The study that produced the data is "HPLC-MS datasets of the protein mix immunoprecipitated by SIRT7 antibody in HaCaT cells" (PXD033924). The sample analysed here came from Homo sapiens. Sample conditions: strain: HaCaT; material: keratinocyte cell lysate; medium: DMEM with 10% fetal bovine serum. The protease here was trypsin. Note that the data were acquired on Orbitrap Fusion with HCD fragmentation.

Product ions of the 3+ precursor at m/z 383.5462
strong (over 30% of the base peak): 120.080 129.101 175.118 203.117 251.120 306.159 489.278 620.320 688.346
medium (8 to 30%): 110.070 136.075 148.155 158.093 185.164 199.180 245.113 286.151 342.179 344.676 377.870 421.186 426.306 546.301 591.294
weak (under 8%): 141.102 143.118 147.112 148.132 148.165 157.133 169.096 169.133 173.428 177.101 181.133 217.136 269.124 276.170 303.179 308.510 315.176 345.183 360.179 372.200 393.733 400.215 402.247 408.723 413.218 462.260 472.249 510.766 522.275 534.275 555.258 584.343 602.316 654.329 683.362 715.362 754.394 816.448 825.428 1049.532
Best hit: KGFKPGLDMR
Confidence: 0.99
Alternative assignments: -
Formula: C51H85N15O13S
Intensity explained: 34%
Bond coverage: 8 of 9
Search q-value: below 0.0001
Protein match: Liprin-beta-1 (PPFIBP1, Q86W92)
Position in protein: 940-949
Precursor neutral mass: 1147.617 Da
Stretches of unproven order: G2-F3
Peak annotations: 120.08 is imm. F, 158.09 is y1-NH3, 169.10 is b2-NH3, 175.12 is y1, 306.16 is y2, 344.68 is y6^2+, 377.87 is parent-NH3^3+, 400.22 is y7-NH3^2+, 408.72 is y7^2+, 421.19 is y3, 510.77 is y9^2+, 534.28 is y4, 591.29 is y5, 688.35 is y6, 816.45 is y7
Likely also present: VLIAAHGNSLR, charge 3, m/z 384.23; its peaks: 489.28 is y4, 546.30 is y5, 683.36 is y6, 754.39 is y7, 825.43 is y8